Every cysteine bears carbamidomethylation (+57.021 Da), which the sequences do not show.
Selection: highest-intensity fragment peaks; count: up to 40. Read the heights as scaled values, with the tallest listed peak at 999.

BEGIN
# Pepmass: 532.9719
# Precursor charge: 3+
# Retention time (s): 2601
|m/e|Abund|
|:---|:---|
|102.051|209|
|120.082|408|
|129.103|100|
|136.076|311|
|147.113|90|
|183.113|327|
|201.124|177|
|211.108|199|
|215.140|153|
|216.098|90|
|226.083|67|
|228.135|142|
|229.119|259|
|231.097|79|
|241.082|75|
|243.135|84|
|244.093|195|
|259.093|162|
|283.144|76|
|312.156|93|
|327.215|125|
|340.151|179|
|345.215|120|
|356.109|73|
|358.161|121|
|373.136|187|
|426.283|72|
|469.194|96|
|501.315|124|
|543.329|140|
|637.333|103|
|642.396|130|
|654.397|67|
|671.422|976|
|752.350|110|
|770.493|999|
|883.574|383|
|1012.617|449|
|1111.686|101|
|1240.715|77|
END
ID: LNEEVEIVGIRPTK
Assignment confidence: 0.99
Other contenders: none close
Formula: C70H121N19O23; Calculated mass: 1595.8883 Da; Bond coverage: 9 of 13; Neutral mass: 1595.894 Da
Peak assignments: 147.113 = y1; 345.215 = y3; 501.315 = y4; 671.422 = y6; 770.493 = y7; 883.574 = y8; 1012.617 = y9; 1111.686 = y10; 228.135 = b2; 129.103 = y1-H2O; 654.397 = y6-NH3; 211.108 = b2-NH3; 340.151 = b3-NH3; 469.194 = b4-NH3; 201.124 = internal EV-CO; 215.140 = internal EI-CO; 216.098 = internal NE-CO; 226.083 = internal NE-H2O; 229.119 = internal EV; 231.097 = internal EE-CO; 241.082 = internal EE-H2O; 243.135 = internal EI; 244.093 = internal NE; 259.093 = internal EE; 327.215 = internal GIR; 358.161 = internal EEV; 373.136 = internal NEE; 426.283 = internal VGIR

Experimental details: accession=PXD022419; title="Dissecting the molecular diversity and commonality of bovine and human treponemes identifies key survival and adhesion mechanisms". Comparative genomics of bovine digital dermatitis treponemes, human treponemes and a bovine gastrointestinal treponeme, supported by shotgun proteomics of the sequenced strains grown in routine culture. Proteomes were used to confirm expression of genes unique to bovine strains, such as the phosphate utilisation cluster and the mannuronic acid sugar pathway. The digest was prepared with trypsin. Note that the instrument was Q Exactive.